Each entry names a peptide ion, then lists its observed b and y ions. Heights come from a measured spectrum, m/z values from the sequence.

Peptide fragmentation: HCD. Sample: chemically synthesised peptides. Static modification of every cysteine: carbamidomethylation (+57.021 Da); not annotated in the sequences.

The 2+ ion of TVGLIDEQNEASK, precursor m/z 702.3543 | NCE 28
147.1128	315	y1
201.1234	972	b2
234.1448	159	y2
258.1448	693	b3
305.1819	87	y3
371.2289	454	b4
434.2245	67	y4
484.3130	102	b5
517.2435	164	y9^2
548.2675	69	y5
602.2962	165	y11^2
676.3260	105	y6
805.3687	230	y7
920.3956	999	y8
1033.4796	930	y9
1203.5852	911	y11

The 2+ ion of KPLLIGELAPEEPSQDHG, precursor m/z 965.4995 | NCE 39
213.0982	813	y2
226.1550	344	b2
328.1252	325	y3
339.2391	557	b3
452.3231	543	b4
456.1837	108	y4
543.2158	191	y5
565.4072	174	b5
622.4286	27	b6
640.2686	999	y6
751.4713	115	b7
769.3111	80	y7
864.5553	73	b8
898.3537	29	y8
935.5924	118	b9
995.4065	352	y9
1066.4436	81	y10
1179.5277	24	y11
1365.5917	33	y13

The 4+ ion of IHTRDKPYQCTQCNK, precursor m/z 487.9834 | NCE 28
147.1128	62	y1
251.1452	196	b6^3
251.1503	196	b2
261.1557	88	y2
312.1666	21	b5^2
325.6500	33	y5^2
337.8505	23	b8^3
376.2141	37	b6^2
380.5367	54	b9^3
405.6653	47	y6^2
421.1864	314	y3
433.8803	115	b10^3
467.5628	46	b11^3
506.2722	23	b8^2
510.2490	73	b12^3
549.2449	287	y4
566.9277	327	y13^3
570.3015	136	b9^2
601.6069	72	b14^3
612.6140	999	y14^3
650.2927	376	y5
700.8406	80	b11^2
751.4210	22	b6
764.8699	96	b12^2
799.3641	29	y12^2
810.3233	259	y6

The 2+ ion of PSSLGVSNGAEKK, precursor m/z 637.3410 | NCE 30
147.1128	133	y1
185.0921	233	b2
272.1241	275	b3
275.2078	182	y2
367.1956	172	y7^2
385.2082	127	b4
404.2504	24	y3
442.2296	69	b5
445.2405	59	y9^2
501.7826	30	y10^2
532.3090	72	y5
541.2980	163	b6
545.2986	279	y11^2
588.8146	340	y12^2
628.3301	353	b7
646.3519	109	y6
733.3839	481	y7
832.4523	197	y8
889.4738	999	y9
999.4742	121	b11
1002.5579	237	y10
1089.5898	407	y11
1127.5691	68	b12
1176.6219	376	y12

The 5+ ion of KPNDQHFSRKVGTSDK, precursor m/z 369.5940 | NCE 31
147.1128	999	y1
226.1550	703	b2
262.1397	472	y2
340.1979	93	b3
349.1718	506	y3
375.5401	103	y10^3
421.2264	341	y11^3
445.7563	115	y8^2
450.2195	85	y4
455.2249	204	b4
489.2724	246	y9^2
502.2549	92	y13^3
507.2409	307	y5
540.2692	270	y14^3
562.8066	407	y10^2
606.3093	108	y6
631.3360	211	y11^2

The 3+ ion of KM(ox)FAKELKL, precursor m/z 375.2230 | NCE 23
132.1019	999	y1
187.1441	20	y3^2
251.6654	38	y4^2
260.1969	450	y2
276.1376	67	b2
311.6727	32	b5^2
315.7129	187	y5^2
351.2314	46	y6^2
373.2809	447	y3
376.1940	190	b6^2
423.2061	162	b3
424.7657	214	y7^2
432.7360	309	b7^2
494.2432	383	b4
496.7835	910	b8^2
498.2834	730	y8^2
502.3235	761	y4
622.3381	121	b5
630.4185	179	y5
701.4556	80	y6
751.3807	75	b6
864.4648	190	b7

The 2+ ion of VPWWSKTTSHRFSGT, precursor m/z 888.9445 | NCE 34
197.1284	415	b2
383.2078	307	b3
561.2885	69	y10^2
567.2885	151	y5
569.2871	114	b4
697.8442	256	y12^2
704.3475	141	y6
790.8839	207	y13^2
791.3795	324	y7
839.4102	713	y14^2
892.4272	483	y8
993.4749	733	y9
1121.5698	448	y10
1208.6018	999	y11
1394.6812	627	y12
1580.7605	433	y13

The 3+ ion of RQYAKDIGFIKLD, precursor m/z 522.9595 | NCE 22
134.0448	75	y1
247.1288	390	y2
285.1670	27	b2
324.1848	80	b5^2
375.2238	145	y3
381.6983	619	b6^2
403.2445	79	y7^2
438.2403	999	b7^2
448.2303	73	b3
466.7511	152	b8^2
488.3079	167	y4
519.2674	378	b4
524.8055	48	y9^2
540.2853	192	b9^2
596.8273	271	b10^2
635.3763	158	y5
647.3624	264	b5
660.8748	697	b11^2
692.3978	755	y6
717.4168	114	b12^2
762.3893	114	b6
805.4818	127	y7
920.5088	151	y8

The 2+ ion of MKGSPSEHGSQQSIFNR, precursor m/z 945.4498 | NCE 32
175.1190	225	y1
260.1427	95	b2
289.1619	151	y2
317.1642	31	b3
404.1962	166	b4
436.2303	309	y3
501.2490	23	b5
549.3143	89	y4
587.2916	239	y10^2
588.2810	59	b6
636.3464	214	y5
651.8129	49	y11^2
671.2962	23	b13^2
695.3289	73	y12^2
717.3236	145	b7
727.8383	20	b14^2
743.8553	999	y13^2
764.4050	154	y6
787.3713	274	y14^2
801.3725	16	b15^2
815.8820	676	y15^2
854.3825	228	b8
858.3939	19	b16^2
879.9295	298	y16^2
892.4636	140	y7
911.4040	78	b9
979.4955	206	y8
998.4360	41	b10
1036.5171	808	y9
1126.4946	50	b11
1173.5759	547	y10
1254.5531	43	b12
1302.6185	112	y11
1341.5852	26	b13
1389.6505	105	y12
1454.6693	41	b14
1486.7034	388	y13
1573.7354	31	y14
1601.7377	25	b15
1630.7568	109	y15
1715.7806	28	b16

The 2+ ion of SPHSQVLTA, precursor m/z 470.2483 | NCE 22
185.0921	254	b2
191.1026	914	y2
304.1867	81	y3
318.6586	52	b6^2
322.1510	18	b3
375.2007	175	b7^2
425.7245	538	b8^2
426.7323	28	y8^2
537.2416	61	b5
636.3100	419	b6
749.3940	999	b7
850.4418	110	b8

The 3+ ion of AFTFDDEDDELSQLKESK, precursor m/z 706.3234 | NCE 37
147.1128	231	y1
219.1128	843	b2
234.1448	717	y2
320.1605	276	b3
363.1874	475	y3
410.2322	77	y7^2
466.7742	43	y8^2
491.2824	702	y4
531.2955	32	y9^2
588.8090	29	y10^2
604.3665	484	y5
646.3224	51	y11^2
710.8438	82	y12^2
732.4250	243	y6
768.3572	108	y13^2
819.4570	999	y7
825.8707	155	y14^2
899.4049	67	y15^2
932.5411	406	y8
1061.5837	201	y9
1176.6107	222	y10
1291.6376	206	y11
1420.6802	80	y12
1535.7072	94	y13
1650.7341	97	y14

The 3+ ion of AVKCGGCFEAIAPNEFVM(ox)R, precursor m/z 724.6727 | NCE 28
171.1128	67	b2
175.1190	33	y1
299.2078	8	b3
322.1544	33	y2
367.1596	8	b7^2
406.1920	7	y6^2
421.2228	50	y3
440.6938	18	b8^2
454.7184	769	y7^2
459.2384	19	b4
490.2369	255	y8^2
505.2151	164	b9^2
516.2599	11	b5
540.7337	281	b10^2
568.2912	82	y4
573.2814	18	b6
582.2975	9	y10^2
597.2758	59	b11^2
632.7943	18	b12^2
697.3338	87	y5
733.3120	49	b7
811.3767	107	y6
880.3804	31	b8
908.4294	999	y7
979.4666	368	y8
1001.4526	10	y17^2
1009.4230	70	b9
1080.4601	274	b10
1092.5507	91	y9
1163.5878	42	y10
1193.5442	87	b11
1264.5813	94	b12
1292.6304	17	y11

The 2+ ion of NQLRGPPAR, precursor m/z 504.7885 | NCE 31
175.1190	999	y1
243.1088	539	b2
327.1957	26	y6^2
333.6877	31	b6^2
343.2088	30	y3
356.1928	153	b3
382.2141	28	b7^2
383.7378	96	y7^2
417.7327	17	b8^2
440.2616	275	y4
447.7670	62	y8^2
497.2831	986	y5
512.2939	316	b4
569.3154	182	b5
666.3682	55	b6
834.4581	854	b8